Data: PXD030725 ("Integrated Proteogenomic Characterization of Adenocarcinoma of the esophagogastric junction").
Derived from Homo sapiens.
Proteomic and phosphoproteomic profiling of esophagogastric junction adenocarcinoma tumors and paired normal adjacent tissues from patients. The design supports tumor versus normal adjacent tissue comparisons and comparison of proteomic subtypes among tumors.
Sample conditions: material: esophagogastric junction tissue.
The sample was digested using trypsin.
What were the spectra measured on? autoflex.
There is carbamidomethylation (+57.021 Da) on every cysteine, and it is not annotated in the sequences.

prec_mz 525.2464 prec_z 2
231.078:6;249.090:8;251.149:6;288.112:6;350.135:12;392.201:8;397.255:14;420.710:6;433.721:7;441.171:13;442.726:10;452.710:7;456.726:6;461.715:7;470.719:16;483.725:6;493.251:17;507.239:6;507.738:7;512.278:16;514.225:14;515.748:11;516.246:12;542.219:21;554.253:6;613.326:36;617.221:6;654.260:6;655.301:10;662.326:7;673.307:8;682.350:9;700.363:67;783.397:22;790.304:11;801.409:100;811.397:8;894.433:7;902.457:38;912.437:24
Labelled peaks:
- 397.255: y3
- 512.278: y4
- 613.326: y5
- 700.363: y6
- 801.409: y7
- 902.457: y8
- 249.090: b2
- 350.135: b3
- 790.304: b7
- 682.350: y6-H2O
- 783.397: y7-H2O
- 392.201: y7-H2O^2
- 442.726: y8-H2O^2
- 231.078: b2-H2O
- 493.251: prec-CH4SO^2
- 516.246: prec-H2O^2
- 251.149: int. HL
- 441.171: int. STDH
Sequence: M(+15.99)TTSTDHLK 0.99
Theoretical neutral mass: 1048.4859 Da
Cleavages seen: 7 of 8
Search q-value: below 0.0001
Taxon: Homo sapiens